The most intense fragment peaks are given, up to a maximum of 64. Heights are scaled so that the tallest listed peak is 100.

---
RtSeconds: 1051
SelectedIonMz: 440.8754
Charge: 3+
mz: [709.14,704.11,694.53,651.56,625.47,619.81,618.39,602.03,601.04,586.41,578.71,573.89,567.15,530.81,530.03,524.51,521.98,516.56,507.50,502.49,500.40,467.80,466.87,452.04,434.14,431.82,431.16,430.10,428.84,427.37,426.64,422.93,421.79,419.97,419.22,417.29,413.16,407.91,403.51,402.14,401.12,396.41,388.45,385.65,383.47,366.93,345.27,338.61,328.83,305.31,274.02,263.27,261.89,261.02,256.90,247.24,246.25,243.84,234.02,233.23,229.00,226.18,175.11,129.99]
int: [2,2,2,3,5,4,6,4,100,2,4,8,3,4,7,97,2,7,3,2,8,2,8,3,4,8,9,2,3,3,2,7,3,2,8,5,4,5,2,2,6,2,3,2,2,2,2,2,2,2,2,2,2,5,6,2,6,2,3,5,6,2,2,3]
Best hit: C[Propionamide]VDMNDRQLR (prob. 0.85)
Modifications: propionamide on C1 | Theoretical neutral mass: 1319.6074 Da | Precursor mass error: -2.3 ppm | Share of listed intensity explained: 27% | Bond coverage: 3 of 9 | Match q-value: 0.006 | Source protein: Formate--tetrahydrofolate ligase (fhs, A0A4P9C900) | Species: Eubacterium maltosivorans | Precursor neutral mass: 1319.604 Da | Order not shown by the fragments: C1-V2, M4-L9
Interpreted peaks:
175.11 y1
274.02 b2
466.87 y7^2
524.51 y8^2
573.89 b9^2 or y9^2

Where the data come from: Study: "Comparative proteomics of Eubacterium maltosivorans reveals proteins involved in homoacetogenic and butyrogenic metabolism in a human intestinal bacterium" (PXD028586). Species: Eubacterium maltosivorans. Cells harvested at late exponential phase; in-stage-tip preparation with DTT reduction, acrylamide alkylation, on-tip trypsin digestion on C18 membranes; nanoLC-MS/MS on an LTQ-Orbitrap XL. Digestion protease: trypsin. The technique used to fragment the peptides was CID. MS2 resolution: low (0.5 m/z tolerance).